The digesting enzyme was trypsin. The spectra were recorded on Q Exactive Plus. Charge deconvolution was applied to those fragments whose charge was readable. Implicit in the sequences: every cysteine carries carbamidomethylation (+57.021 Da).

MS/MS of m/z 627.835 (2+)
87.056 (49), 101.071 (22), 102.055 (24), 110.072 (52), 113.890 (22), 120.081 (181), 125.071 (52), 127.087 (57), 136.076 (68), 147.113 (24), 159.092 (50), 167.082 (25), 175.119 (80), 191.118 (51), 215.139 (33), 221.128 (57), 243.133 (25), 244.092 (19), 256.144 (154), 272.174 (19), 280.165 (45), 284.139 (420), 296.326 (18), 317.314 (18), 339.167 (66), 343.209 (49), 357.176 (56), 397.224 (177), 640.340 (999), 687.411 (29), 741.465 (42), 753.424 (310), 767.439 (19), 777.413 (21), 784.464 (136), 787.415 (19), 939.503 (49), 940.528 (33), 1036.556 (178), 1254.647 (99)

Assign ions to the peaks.
175.119 = y1 | 343.209 = y3 | 640.340 = y6 | 753.424 = y7 | 939.503 = y8 | 1036.556 = y9 | 191.118 = a2 | 256.144 = internal PW-CO | 284.139 = internal PW | 397.224 = internal PWL | 102.055 = imm. E | 120.081 = imm. F | 159.092 = imm. W

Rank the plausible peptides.
FAPWLPAEPAR (0.99)

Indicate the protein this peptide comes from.
Ribosomal protein uL3 glutamine methyltransferase (prmB, Q9I347), residues 118 to 128.

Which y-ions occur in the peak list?
y1, y3, y6, y7, y8 and y9.